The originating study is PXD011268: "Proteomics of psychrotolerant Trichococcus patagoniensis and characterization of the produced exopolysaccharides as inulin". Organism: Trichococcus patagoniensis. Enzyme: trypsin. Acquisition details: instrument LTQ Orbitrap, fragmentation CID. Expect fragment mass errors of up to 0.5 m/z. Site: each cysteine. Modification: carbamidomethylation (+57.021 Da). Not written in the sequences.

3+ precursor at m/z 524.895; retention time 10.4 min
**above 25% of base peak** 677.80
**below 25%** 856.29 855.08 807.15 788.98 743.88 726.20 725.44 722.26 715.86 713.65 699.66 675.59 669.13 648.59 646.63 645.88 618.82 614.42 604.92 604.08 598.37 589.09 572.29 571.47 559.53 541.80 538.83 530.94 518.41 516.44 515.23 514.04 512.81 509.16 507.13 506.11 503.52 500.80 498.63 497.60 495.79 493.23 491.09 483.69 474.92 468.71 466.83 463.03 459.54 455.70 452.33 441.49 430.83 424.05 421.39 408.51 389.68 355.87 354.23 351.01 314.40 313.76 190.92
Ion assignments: 466.83 -> y8++; 530.94 -> y9++; 604.08 -> y10++; 677.80 -> y11++; 452.33 -> y11+++; 598.37 -> y5-H2O
Suggested sequence: SMM(ox)M(ox)QMGQKPSER
Confidence: outside chance, 35%
Next best: SMM(ox)MQM(ox)GQKPSER [outside chance, 35%]; SMMM(ox)QM(ox)GQKPSER [outside chance, 10%]; none of these [outside chance, 20%]
Too few site-determining ions to place the modification firmly.